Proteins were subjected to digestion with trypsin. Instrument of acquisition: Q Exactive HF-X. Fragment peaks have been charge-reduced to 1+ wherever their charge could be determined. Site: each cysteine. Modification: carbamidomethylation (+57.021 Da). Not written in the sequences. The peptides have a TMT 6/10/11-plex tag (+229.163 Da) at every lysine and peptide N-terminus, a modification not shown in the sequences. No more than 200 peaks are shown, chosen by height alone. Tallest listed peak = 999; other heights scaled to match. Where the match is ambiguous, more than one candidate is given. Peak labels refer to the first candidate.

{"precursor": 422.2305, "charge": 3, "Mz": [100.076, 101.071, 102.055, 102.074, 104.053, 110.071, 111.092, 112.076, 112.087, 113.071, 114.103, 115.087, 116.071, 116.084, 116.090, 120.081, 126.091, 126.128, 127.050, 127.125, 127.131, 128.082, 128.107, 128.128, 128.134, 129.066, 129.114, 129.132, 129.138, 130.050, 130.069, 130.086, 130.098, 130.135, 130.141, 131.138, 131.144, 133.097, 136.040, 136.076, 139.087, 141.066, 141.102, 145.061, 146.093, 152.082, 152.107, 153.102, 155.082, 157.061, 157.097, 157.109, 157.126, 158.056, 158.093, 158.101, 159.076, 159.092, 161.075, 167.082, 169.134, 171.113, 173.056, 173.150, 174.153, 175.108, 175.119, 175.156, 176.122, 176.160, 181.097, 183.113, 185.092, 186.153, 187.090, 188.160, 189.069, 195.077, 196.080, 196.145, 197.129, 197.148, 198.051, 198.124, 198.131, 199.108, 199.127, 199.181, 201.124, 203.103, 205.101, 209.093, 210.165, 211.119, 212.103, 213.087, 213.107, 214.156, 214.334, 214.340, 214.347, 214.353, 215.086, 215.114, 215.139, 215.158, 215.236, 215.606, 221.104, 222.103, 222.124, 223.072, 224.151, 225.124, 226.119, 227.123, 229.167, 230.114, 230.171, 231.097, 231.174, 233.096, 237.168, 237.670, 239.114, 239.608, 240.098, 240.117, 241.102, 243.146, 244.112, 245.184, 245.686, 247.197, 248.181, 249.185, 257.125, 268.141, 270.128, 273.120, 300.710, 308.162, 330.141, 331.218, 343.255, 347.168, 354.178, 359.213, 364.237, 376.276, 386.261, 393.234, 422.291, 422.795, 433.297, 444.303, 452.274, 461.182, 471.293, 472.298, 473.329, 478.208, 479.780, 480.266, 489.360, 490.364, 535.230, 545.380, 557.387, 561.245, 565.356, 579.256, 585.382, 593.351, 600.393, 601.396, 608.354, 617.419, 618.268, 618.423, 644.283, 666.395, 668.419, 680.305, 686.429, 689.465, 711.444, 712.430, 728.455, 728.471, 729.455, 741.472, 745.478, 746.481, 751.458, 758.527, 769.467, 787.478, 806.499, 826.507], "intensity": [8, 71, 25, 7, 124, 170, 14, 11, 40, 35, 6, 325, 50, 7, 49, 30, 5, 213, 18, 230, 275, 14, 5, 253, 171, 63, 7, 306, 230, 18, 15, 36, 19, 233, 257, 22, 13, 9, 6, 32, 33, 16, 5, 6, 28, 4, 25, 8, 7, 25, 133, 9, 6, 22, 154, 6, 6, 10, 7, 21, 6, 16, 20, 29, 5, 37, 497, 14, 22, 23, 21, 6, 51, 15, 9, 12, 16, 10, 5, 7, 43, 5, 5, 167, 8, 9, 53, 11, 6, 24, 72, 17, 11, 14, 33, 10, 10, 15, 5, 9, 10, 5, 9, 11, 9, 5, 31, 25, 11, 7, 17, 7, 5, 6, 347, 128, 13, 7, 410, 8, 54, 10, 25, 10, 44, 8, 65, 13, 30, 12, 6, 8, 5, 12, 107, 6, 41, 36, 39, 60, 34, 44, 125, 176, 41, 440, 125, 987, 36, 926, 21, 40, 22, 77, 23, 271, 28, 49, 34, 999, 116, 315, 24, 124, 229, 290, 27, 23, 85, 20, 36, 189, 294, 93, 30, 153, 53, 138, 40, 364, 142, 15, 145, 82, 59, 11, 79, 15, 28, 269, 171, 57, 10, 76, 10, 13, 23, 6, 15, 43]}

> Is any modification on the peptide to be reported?
No, there is none to report.

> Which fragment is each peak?
175.12: y1
347.17: y3
478.21: y4
239.61: y4++
579.26: y5
680.31: y6
359.21: b1
472.30: b2
585.38: b3
686.43: b4
787.48: b5
157.11: y1-H2O
158.09: y1-NH3
273.12: y2-NH3
330.14: y3-NH3
461.18: y4-NH3
231.10: y4-NH3++
561.25: y5-H2O
668.42: b4-H2O
769.47: b5-H2O
331.22: a1
444.30: a2
557.39: a3
145.06: internal-GD-CO
161.08: internal-MG-CO
173.06: internal-GD
175.11: internal-TT-CO
185.09: internal-TT-H2O
189.07: internal-MG
197.13: internal-LT-H2O
203.10: internal-TT
205.10: internal-TM-CO
215.09: internal-TM-H2O
215.14: internal-LT
233.10: internal-TM
102.06: E immonium
104.05: M immonium
112.09: R-NH3 immonium
129.11: R immonium
230.17: tag ion
126.13: reporter
127.13: reporter
127.13: reporter
128.13: reporter
128.13: reporter
129.13: reporter
129.14: reporter
130.14: reporter
130.14: reporter
131.14: reporter
131.14: reporter
176.12: y1 isotope
231.17: tag ion isotope

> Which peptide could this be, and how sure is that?
ELLTTMGDR, 99%

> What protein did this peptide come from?
Myosin regulatory light polypeptide 9 (MYL9, P24844), residues 125 to 133; number of other genes with the same peptide: 2.

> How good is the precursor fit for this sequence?
We calculate m/z 422.2305, so the error is +0.1 ppm.

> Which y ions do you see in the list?
y1, y3, y4, y5 and y6.